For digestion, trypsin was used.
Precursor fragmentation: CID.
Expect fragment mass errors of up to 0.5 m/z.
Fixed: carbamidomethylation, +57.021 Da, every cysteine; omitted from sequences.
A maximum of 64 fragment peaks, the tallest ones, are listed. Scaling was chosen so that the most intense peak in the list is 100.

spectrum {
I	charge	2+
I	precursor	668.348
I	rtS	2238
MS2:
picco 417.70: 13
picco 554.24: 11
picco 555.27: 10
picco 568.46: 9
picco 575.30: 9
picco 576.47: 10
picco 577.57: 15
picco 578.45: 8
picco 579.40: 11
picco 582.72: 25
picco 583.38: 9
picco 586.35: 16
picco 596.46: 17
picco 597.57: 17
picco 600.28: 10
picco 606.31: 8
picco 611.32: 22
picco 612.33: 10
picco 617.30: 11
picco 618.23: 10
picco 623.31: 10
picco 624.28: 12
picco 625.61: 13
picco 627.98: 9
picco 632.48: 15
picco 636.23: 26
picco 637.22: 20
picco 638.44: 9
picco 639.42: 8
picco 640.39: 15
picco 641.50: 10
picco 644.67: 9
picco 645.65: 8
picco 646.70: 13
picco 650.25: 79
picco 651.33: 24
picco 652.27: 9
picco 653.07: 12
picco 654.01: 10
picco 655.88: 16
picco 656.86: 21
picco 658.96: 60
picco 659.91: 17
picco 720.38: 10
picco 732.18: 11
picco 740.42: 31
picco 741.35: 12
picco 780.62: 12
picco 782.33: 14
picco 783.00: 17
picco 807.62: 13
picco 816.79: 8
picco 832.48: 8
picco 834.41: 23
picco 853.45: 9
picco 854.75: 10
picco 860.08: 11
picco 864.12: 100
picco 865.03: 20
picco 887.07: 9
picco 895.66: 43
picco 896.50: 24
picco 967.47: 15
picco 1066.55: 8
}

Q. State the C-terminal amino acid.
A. Arginine, symbol R.

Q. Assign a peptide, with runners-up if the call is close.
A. VAVVNIGESEYR
Match confidence: 0.99

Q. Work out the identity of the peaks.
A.
y4: 554.24
b6-NH3: 579.40
b6: 596.46
precursor-H2O(2+): 658.96
y6: 740.42
y6+i: 741.35
y7: 853.45
y8: 967.47
y9: 1066.55

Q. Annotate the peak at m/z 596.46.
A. At m/z 596.46: b6, corresponding to the first 6 residues (VAVVNI), charge 1+.

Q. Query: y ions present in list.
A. y4, y6, y7, y8 and y9.

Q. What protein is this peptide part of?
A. Protein FAM91A1 (CHLRE_10g457150v5, A0A2K3DBM9), residues 177 to 188.

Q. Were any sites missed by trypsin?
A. Zero.